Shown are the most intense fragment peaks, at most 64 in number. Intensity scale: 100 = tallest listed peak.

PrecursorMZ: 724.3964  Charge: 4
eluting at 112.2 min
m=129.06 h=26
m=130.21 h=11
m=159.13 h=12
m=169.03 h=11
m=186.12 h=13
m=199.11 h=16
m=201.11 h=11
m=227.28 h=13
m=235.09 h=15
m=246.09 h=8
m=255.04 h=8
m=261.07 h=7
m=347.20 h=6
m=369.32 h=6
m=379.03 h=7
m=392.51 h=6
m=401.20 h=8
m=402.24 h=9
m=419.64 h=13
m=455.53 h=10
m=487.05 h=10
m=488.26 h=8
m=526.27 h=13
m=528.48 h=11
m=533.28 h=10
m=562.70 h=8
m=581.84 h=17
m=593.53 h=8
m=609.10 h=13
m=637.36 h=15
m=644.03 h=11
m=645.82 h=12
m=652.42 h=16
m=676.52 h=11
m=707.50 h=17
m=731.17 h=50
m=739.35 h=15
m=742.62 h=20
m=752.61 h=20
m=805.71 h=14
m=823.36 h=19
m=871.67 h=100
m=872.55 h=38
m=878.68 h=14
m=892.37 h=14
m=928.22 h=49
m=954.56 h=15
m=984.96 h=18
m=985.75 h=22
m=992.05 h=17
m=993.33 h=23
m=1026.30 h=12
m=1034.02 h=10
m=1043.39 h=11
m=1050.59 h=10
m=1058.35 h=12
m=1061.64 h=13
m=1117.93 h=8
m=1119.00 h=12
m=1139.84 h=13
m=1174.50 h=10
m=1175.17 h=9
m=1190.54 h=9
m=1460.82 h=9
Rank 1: GSQECFQFILPALPHAIDLLRDAIVK [high]
Elemental formula: C133H212N34O36S | Error: +1.4 ppm | Explained intensity: 33% | Taxon: Mus musculus
Annotation: 129.06 y1-H2O | 246.09 y2 | 255.04 b3-H2O | 402.24 b4 | 652.42 b6 | 731.17 y13^2+ | 823.36 y15^2+ | 871.67 y16^2+ | 928.22 y17^2+ | 984.96 y18^2+ or b18^2+ | 1058.35 y19^2+ | 1460.82 y13

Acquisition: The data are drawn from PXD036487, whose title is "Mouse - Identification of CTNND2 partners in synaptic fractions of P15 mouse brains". The sample was prepared from Mus musculus. Recorded for this sample: strain: Swiss; material: brain synaptic membrane fraction; time: postnatal day 15. Digestion enzyme: trypsin. Acquisition: HCD on Orbitrap Fusion. Fragment masses are of low resolution, good to about 0.5 m/z.